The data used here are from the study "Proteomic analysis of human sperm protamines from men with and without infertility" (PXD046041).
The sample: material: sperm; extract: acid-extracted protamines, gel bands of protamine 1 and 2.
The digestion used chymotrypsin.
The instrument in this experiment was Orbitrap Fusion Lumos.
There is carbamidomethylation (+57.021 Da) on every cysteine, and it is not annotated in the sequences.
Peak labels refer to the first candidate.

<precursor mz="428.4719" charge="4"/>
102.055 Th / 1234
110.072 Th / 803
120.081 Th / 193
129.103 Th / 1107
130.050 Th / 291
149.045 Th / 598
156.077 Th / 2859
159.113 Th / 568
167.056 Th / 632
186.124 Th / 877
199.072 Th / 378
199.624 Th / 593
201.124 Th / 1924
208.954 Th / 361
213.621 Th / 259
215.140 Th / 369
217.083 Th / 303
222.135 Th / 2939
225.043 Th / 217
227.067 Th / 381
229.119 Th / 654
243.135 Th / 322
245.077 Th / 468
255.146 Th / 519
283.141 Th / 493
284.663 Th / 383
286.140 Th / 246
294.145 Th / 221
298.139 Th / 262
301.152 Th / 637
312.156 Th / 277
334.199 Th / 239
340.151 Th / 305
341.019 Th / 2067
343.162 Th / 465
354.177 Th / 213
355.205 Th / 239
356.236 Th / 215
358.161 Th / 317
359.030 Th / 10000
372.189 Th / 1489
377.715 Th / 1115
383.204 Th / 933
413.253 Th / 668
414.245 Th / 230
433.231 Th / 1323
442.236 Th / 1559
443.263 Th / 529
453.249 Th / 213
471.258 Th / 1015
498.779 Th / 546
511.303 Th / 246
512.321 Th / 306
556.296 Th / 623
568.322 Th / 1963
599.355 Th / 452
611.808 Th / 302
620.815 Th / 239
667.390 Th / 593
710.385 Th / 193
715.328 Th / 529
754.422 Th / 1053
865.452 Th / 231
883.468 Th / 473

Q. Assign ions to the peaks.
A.
* 156.077 = y1 +H
* 255.146 = y2 +V
* 383.204 = y4 +GA
* 511.303 = y5 +K
* 568.322 = y6 +G
* 284.663 = y6 2+
* 667.390 = y7 +V
* 334.199 = y7 2+
* 754.422 = y8 +S
* 377.715 = y8 2+
* 883.468 = y9 +E
* 442.236 = y9 2+
* 498.779 = y10 2+ +L
* 556.296 = y11 2+ +D
* 620.815 = y12 2+ +E
* 186.124 = b2 +GK
* 301.152 = b3 +D
* 372.189 = b4 +A
* 471.258 = b5 +V
* 715.328 = b7 +ED
* 865.452 = y9-H2O
* 433.231 = y9-H2O 2+
* 611.808 = y12-H2O 2+
* 283.141 = b3-H2O
* 354.177 = b4-H2O
* 453.249 = b5-H2O
* 443.263 = a5
* 199.072 = internal ES-H2O
* 201.124 = internal VE-CO
* 215.140 = internal LE-CO
* 217.083 = internal ES
* 227.067 = internal ED-H2O
* 229.119 = internal VE
* 243.135 = internal LE
* 245.077 = internal ED
* 286.140 = internal DAV
* 340.151 = internal EDL-H2O
* 358.161 = internal EDL
* 102.055 = immonium E
* 110.072 = immonium H

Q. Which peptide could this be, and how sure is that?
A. GKDAVEDLESVGKGAVH
Probability correct: 0.99

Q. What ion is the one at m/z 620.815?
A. The signal at m/z 620.815 is annotated y12 2+: the last 12 residues (EDLESVGKGAVH), charge 2+.

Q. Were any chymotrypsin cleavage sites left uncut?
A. 1 left uncut: after L8.